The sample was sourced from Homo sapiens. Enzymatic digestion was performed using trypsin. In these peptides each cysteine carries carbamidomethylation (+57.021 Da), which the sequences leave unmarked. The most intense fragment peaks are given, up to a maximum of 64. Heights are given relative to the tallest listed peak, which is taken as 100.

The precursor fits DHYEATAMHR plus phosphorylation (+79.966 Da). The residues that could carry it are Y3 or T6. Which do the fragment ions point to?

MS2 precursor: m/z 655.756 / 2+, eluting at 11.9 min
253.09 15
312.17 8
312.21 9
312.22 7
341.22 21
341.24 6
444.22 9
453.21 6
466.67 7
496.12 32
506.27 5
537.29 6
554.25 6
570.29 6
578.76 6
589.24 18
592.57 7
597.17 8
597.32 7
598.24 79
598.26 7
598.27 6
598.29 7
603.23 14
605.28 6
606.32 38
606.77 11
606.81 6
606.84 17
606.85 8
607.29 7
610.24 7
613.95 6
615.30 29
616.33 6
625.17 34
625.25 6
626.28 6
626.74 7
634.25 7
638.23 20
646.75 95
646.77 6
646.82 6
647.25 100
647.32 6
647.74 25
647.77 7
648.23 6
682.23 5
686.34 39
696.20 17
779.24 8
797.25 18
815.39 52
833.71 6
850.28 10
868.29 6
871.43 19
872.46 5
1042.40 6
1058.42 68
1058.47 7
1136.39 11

A modification at Y3 accounts for b4 at 625.17, y6 at 686.34 and y7 at 815.39, whereas one at T6 does not. Modification site Y3, peptide DHY(ph)EATAMHR.

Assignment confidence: 0.99
Annotated peaks:
- b2, 253.09
- y2, 312.17
- b3, 496.12
- y9-18^2, 589.24
- a4, 597.17
- y9^2, 598.24
- y5-17, 598.27
- precursor-98^2, 606.77
- y5, 615.30
- b4, 625.17
- precursor-18^2, 646.75
- precursor-17^2, 647.25
- y6, 686.34
- b5, 696.20
- b6-18, 779.24
- b6, 797.25
- y7, 815.39
- b7-18, 850.28
- b7, 868.29
- y8, 1058.42
- b9, 1136.39